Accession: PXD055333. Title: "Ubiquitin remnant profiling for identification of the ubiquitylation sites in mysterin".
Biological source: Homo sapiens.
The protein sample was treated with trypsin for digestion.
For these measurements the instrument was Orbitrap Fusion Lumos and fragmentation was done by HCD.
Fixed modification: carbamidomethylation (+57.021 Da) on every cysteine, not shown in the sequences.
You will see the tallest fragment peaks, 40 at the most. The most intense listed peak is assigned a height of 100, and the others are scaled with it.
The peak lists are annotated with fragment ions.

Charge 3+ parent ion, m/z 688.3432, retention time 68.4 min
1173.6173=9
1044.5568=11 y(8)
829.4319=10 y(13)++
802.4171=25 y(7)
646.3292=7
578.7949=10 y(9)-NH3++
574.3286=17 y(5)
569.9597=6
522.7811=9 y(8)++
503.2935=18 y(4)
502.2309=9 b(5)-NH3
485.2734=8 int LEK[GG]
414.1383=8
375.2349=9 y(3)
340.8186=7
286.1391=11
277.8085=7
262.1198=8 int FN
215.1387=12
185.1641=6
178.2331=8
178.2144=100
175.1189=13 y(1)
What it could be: {"SGFNLEELEK[GG]NNAQSIR": "99%"}
Formula: C86H139N27O32; Theoretical neutral mass: 2062.0079 Da; Matched intensity: 45%; Protein match: Guanine nucleotide-binding protein-like 3 (GNL3, Q9BVP2); Protein positions: 425-441; Taxon: Homo sapiens; Order not shown by the fragments: S1-N4, L5-E9, S15-I16